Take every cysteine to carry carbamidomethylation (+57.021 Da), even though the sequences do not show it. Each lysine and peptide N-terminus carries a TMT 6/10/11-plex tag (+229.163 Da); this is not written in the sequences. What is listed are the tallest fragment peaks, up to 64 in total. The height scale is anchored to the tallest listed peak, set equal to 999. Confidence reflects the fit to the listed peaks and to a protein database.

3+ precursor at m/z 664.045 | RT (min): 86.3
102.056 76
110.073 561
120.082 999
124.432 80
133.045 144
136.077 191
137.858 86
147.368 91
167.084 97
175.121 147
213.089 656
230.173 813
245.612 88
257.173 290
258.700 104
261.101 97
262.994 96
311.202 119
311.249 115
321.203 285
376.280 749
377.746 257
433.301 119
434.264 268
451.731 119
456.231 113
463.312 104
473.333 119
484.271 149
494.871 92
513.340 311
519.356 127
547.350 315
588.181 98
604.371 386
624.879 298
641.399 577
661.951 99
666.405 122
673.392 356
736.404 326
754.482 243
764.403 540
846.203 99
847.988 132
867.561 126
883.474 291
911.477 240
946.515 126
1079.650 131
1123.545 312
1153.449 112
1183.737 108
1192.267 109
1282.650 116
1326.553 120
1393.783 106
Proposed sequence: GFLGCFPDIIGAHK (99%)
Theoretical neutral mass: 1989.0912 Da
Explained intensity: 67%
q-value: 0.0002
Source protein: Sorting nexin-9 (Snx9, Q91VH2)
Order not shown by the fragments: G1-F2, P7-D8, G11-A12
Peak annotations: imm. H (110.073) | imm. F (120.082) | imm. C(cam) (133.045) | int PD (213.089) | cleaved tag (230.173) | y2++ (257.173) | y4++ (321.203) | y1 (376.280) | y5++ (377.746) | b2 (434.264) | y2 (513.340) | a3 (519.356) | b3 (547.350) | b4 (604.371) | y4 (641.399) | a5 (736.404) | y5 (754.482) | b5 (764.403) | a6 (883.474) | b6 (911.477) | y8 (1079.650) | b8 (1123.545)

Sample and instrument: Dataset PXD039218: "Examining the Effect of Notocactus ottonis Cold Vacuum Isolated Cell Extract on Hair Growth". Conditions of this sample: organism: Mus musculus; material: skin; treatment: vehicle (propylene glycol, ethanol, water); time: 1 week; fraction: 4. The sample was digested using trypsin. Recorded with HCD fragmentation (instrument: Q Exactive).